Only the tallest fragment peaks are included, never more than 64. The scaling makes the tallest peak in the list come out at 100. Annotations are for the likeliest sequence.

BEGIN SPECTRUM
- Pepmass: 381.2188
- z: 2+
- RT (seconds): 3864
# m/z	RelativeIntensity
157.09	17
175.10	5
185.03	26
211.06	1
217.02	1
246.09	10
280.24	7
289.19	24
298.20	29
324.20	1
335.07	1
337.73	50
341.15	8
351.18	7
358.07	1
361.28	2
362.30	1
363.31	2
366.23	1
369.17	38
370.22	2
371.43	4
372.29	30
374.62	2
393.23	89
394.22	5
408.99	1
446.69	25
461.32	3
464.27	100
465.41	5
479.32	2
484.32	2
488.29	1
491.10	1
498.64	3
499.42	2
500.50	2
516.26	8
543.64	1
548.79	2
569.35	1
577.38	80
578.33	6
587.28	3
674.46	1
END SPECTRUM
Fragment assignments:
a(2) or y(1)-H2O: 157.09
y(1): 175.10
b(2): 185.03
y(2): 246.09
b(3)-H2O: 280.24
y(5)²⁺: 289.19
b(3): 298.20
y(6)²⁺: 337.73
a(4): 341.15
b(4)-H2O: 351.18
b(4): 369.17
b(4) iso1: 370.22
p-H2O²⁺: 372.29
y(3): 393.23
y(3) iso1: 394.22
y(4): 464.27
y(4) iso1: 465.41
b(5): 516.26
y(5): 577.38
y(5) iso1: 578.33
b(6): 587.28
Peptide call: SPLAFAR
Posterior probability: 99%
Runners-up: none close
PTMs: none
Monoisotopic mass: 760.4232 Da
Intensity explained: 89%
Cleavages seen: 6 of 6
Protein: Peroxidase (KIW84_021667, A0A9D4Y8U0)
Residues: 309-315
Species: Pisum sativum
Measured neutral mass: 760.423 Da

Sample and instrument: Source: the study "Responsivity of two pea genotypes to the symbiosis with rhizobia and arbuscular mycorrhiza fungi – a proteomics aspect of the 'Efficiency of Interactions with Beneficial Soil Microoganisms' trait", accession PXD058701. Species: Lathyrus oleraceus. Roots ground frozen, phenol extraction with methanol/ammonium acetate precipitation, TCEP/iodoacetamide, trypsin digestion, C18 stage-tip cleanup; label-free nanoLC (PepMap C18) DDA on LTQ-Orbitrap XL. Sample conditions: strain: k-3358 (low responsive); material: root; treatment: non-inoculated control; time: 4 weeks growth; medium: non-sterile soil. enzyme=trypsin. Fragmentation mode: CID. Low-resolution MS/MS; allow 0.5 m/z on fragment masses.